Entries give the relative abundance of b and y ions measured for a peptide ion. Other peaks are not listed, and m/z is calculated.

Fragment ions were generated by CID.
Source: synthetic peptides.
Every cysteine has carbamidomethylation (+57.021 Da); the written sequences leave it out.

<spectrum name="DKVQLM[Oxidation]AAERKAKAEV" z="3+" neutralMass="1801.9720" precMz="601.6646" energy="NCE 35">
<Mz>244.129 343.198 401.251 437.229 446.261 465.772 471.256 501.291 517.298 536.809 579.800 584.340 610.327 643.848 645.393 666.869 679.366 731.376 743.414 778.932 780.432 801.494 802.413 843.454 844.480 930.537 1001.574 1002.492</Mz>
<h>8 10 4 2 3 2 4 4 4 6 35 40 5 2 2 12 2 68 10 3 100 2 4 7 3 2 1 1</h>
<ion>"b2" "b3" "y7++" "b8++" "y4" "y8++" "b4" "y9++" "y5" "y10++" "b10++" "b5" "y11++" "b11++" "y6" "y12++" "b12++" "b6" "b13++" "b14++" "y14++" "y7" "b7" "b15++" "y15++" "y8" "y9" "b9"</ion>
</spectrum>

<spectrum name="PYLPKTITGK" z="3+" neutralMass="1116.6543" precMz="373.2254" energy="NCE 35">
<Mz>147.113 204.134 209.637 260.160 261.123 300.181 305.182 324.208 350.705 407.247 418.266 429.276 457.771 471.260 486.282 510.808 519.314 599.355 647.409 744.461</Mz>
<h>29 8 3 49 76 76 86 10 49 12 68 95 27 34 19 68 100 66 7 17</h>
<ion>"y1" "y2" "y4++" "y5++" "b2" "b5++" "y3" "y6++" "b6++" "b7++" "y4" "y8++" "b8++" "b4" "b9++" "y9++" "y5" "b5" "y6" "y7"</ion>
</spectrum>

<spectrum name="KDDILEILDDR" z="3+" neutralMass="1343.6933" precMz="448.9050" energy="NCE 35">
<Mz>175.119 259.632 290.146 293.166 316.174 357.687 359.156 380.695 405.173 414.229 437.237 470.771 472.240 518.257 528.285 585.324 631.341 714.367 760.384 827.451</Mz>
<h>2 20 9 8 47 20 3 8 100 54 3 88 15 81 6 22 23 65 5 37</h>
<ion>"y1" "y4++" "y2" "b5++" "y5++" "b6++" "b3" "y6++" "y3" "b7++" "y7++" "b8++" "b4" "y4" "b9++" "b5" "y5" "b6" "y6" "b7"</ion>
</spectrum>

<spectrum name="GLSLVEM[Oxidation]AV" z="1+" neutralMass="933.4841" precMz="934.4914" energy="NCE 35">
<Mz>336.159 371.229 465.201 470.297 564.270 599.340 677.354 746.375 764.386 817.412</Mz>
<h>4 1 15 7 8 11 8 31 17 100</h>
<ion>"y3" "b4" "y4" "b5" "y5" "b6" "y6" "b7" "y7" "b8"</ion>
</spectrum>

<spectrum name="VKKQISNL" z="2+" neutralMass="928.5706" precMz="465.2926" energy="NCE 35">
<Mz>228.171 246.145 299.208 333.177 351.711 356.266 399.745 484.324 574.320 597.408 684.440 702.414 798.483 830.509</Mz>
<h>34 19 11 23 21 11 22 14 10 49 20 100 15 12</h>
<ion>"b2" "y2" "b5++" "y3" "y6++" "b3" "b7++" "b4" "y5" "b5" "b6" "y6" "b7" "y7"</ion>
</spectrum>